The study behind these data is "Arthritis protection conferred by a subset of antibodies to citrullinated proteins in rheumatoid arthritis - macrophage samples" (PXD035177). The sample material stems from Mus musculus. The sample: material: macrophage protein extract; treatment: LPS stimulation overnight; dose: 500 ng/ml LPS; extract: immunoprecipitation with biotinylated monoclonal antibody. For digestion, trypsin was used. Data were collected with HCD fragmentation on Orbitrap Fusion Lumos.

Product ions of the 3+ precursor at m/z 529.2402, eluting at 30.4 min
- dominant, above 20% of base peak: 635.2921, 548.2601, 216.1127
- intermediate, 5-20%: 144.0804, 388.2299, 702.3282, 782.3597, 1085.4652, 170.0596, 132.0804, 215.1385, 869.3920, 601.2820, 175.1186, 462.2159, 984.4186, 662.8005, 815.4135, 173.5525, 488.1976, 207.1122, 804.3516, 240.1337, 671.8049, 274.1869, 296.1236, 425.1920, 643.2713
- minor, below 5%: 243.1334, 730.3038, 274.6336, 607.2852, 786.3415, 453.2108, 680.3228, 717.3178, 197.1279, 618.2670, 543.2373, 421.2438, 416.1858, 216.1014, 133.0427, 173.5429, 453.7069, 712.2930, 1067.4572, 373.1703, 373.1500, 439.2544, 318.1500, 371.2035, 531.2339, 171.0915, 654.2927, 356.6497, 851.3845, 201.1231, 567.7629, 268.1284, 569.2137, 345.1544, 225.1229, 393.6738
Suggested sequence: [Carbamidomethyl]-WEKTDSFSC[Carbamidomethyl]NVR
Assignment confidence: 85%
Formula: C67H100N20O23S
Monoisotopic mass: 1584.6991 Da
Precursor mass error: -0.2 ppm
Share of listed intensity explained: 59%
Order not fixed by the main ion series: none
Ions assigned: imm. C(cam) 133.0427, y1 175.1186, a1 216.1127, y2 274.1869, y4^2+ 274.6336, y5^2+ 318.1500, a2 345.1544, y3-NH3 371.2035, b2 373.1500, y3 388.2299, b6-H2O^2+ 393.6738, y4-NH3 531.2339, y9^2+ 543.2373, y4 548.2601, y10^2+ 607.2852, y5-NH3 618.2670, y5 635.2921, y11-H2O^2+ 662.8005, y11^2+ 671.8049, b5 717.3178, y6 782.3597, b6-H2O 786.3415, b6 804.3516, y7-H2O 851.3845, y7 869.3920, y8 984.4186, y9-H2O 1067.4572, y9 1085.4652